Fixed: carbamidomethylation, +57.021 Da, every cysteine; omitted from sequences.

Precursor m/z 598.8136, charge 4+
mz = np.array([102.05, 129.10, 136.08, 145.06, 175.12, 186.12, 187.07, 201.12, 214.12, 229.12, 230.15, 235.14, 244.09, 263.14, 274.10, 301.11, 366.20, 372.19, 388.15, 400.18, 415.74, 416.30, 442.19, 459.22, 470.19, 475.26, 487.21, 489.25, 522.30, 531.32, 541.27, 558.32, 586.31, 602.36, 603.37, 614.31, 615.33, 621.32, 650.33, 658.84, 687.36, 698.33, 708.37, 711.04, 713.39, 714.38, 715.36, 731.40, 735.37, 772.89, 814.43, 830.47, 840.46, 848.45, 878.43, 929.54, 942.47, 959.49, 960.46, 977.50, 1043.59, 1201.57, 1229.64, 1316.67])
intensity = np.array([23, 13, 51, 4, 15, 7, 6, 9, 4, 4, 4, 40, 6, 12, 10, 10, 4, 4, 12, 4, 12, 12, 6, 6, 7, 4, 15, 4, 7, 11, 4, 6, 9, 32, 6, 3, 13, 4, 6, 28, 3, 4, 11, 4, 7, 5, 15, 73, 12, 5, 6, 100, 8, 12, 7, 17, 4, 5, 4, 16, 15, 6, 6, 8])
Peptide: VYTKENLEVSGENVVEADLKR - confident
PTMs: none
Chemical formula: C103H170N28O37
Theoretical neutral mass: 2391.2282 Da
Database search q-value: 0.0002
Organism: Saccharomyces cerevisiae
Measured neutral mass: 2391.225 Da
Matched peaks: E immonium (102.05), Y immonium (136.08), internal-SG (145.06), y1 (175.12), internal-NV-28 (186.12), internal-GE (187.07), internal-EV-28 (201.12), internal-NV (214.12), internal-EV (229.12), internal-TK (230.15), a2 (235.14), internal-EN (244.09), b2 (263.14), internal-SGE (274.10), internal-GEN (301.11), y6^2 (366.20), internal-KEN (372.19), internal-SGEN (388.15), internal-GENV (400.18), y7^2 (415.74), y3 (416.30), b4-17 (475.26), b8^2 (489.25), y9^2 (522.30), y4 (531.32), y5 (602.36), y11^2 (615.33), b5 (621.32), y12-17^2 (650.33), y12^2 (658.84), y13^2 (708.37), y6-18 (713.39), y6-17 (714.38), y6 (731.40), b6 (735.37), y14^2 (772.89), y7 (830.47), b7 (848.45), y8 (929.54), y17-17^2 (942.47), b8-18 (959.49), b8-17 (960.46), b8 (977.50), y9 (1043.59), y11 (1229.64), y12 (1316.67)

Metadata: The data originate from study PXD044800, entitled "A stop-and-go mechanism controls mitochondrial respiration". The specimen is from Saccharomyces cerevisiae. Conditions of this sample: material: mitochondria. Peptides were generated by digestion with trypsin. The instrument used was Orbitrap Exploris 480.